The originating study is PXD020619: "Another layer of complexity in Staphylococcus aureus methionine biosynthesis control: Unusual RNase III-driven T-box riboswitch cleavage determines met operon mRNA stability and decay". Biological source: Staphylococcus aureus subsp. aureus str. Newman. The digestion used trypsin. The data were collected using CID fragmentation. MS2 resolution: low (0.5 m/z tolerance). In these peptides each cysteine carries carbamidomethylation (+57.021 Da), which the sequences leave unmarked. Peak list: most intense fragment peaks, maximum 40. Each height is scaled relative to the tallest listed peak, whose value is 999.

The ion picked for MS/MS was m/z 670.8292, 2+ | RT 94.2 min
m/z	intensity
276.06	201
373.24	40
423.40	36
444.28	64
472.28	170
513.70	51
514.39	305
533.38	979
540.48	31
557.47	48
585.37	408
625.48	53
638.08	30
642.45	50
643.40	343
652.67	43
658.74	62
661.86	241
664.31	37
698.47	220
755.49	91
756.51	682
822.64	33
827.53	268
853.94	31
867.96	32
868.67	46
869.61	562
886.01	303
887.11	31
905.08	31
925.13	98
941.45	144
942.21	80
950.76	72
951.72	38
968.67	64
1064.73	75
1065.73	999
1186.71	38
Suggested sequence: CDPVILEPMMK[+8.0142] (prob. 0.99)
Molecular formula: C51[13C]6H97N11[15N]2O17S3 | Calculated monoisotopic mass: 1339.6430 Da | Precursor mass error: +0.7 ppm | Matched intensity: 81% | Bonds covered: 7 of 10 | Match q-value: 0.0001 | Species: Staphylococcus aureus | Order taken from the database: C1-D2, P8-M10
Explained peaks: b2 (276.06), b3 (373.24), a4 (444.28), b4 (472.28), y4 (514.39), y9 2+ (533.38), a5 (557.47), b5 (585.37), y5-H2O (625.48), y5 (643.40), precursor-H2O 2+ (661.86), b6 (698.47), y6 (756.51), b7 (827.53), y7 (869.61), y8-H2O (950.76), y8-H2O isotope (951.72), y8 (968.67), y9 (1065.73), b10 (1186.71)